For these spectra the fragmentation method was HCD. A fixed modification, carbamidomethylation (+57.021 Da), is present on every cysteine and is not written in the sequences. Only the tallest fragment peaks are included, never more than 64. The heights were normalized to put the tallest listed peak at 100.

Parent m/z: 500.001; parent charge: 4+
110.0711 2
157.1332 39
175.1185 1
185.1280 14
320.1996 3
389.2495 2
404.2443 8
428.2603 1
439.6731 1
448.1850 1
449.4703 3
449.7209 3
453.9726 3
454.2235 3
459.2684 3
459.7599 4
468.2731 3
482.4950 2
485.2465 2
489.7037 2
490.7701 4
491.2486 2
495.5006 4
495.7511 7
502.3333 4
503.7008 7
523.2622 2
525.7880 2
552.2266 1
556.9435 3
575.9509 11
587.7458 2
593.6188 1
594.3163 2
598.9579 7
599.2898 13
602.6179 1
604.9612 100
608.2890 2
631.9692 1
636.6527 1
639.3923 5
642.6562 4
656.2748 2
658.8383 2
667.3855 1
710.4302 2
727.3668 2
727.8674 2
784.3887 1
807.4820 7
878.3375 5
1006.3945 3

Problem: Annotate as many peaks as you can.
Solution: 175.12 y1, 389.25 y3, 502.33 y4, 639.39 y5, 320.20 y5^2+, 710.43 y6, 807.48 y7, 404.24 y7^2+, 468.27 y8^2+, 525.79 y9^2+, 594.32 y10^2+, 658.84 y11^2+, 727.37 y12^2+, 485.25 y12^3+, 784.39 y13^2+, 523.26 y13^3+, 556.94 y14^3+, 575.95 y15^3+, 604.96 y16^3+, 453.97 y16^4+, 642.66 y17^3+, 185.13 b2, 459.27 y8-H2O^2+, 459.76 y8-NH3^2+, 157.13 a2, 495.50 p-H2O^4+, 495.75 p-NH3^4+, 110.07 H immonium, 454.22 y16^4+ M+1, 727.87 y12^2+ M+1

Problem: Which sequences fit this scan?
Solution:
#1 ALSGTNHEHDQPAHLTLR (0.99)